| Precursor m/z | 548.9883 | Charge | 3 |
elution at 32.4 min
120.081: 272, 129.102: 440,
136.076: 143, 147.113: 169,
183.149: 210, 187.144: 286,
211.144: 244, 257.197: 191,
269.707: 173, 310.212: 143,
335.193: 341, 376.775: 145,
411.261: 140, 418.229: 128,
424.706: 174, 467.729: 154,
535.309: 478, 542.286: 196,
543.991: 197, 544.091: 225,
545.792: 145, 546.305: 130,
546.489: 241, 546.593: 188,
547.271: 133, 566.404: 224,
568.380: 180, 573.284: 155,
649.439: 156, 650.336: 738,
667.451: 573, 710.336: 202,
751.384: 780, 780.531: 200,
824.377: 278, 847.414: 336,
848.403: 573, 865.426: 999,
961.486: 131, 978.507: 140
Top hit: KKPIVTINTN(+0.98)SISTK (99%)
Mass error: -1.6 ppm | Share of listed intensity explained: 67% | Protein match: Zinc finger MYM-type protein 4 (ZMYM4, Q5VZL5) | Residues: 429-443 | Organism: Homo sapiens | Order not shown by the fragments: P3-V5, S11-I12, S13-T14
Identified fragments: 865.426 -> y8+; 751.384 -> y7+; 650.336 -> y6+; 667.451 -> b6+; 848.403 -> y8-NH3+; 535.309 -> y5+; 129.102 -> b2++; 335.193 -> y3+; 847.414 -> y8-H2O+; 211.144 -> internal PI; 566.404 -> b5+; 183.149 -> internal PI-CO; 780.531 -> b7+; 257.197 -> b2+; 424.706 -> y8-NH3++; 147.113 -> y1+; 649.439 -> b6-H2O+; 310.212 -> internal PIV; 411.261 -> internal PIVT; 978.507 -> y9+; 961.486 -> y9-NH3+

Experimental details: The sample under study is from Homo sapiens. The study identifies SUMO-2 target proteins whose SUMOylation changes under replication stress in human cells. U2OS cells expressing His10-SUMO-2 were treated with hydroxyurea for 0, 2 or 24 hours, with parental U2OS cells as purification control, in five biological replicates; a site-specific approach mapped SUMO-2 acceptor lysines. Sample details: strain: U2OS; treatment: hydroxyurea; time: 24 h; extract: His10-SUMO-2 conjugate purification (denaturing). Proteolytic enzyme: trypsin. The spectra were recorded with HCD fragmentation.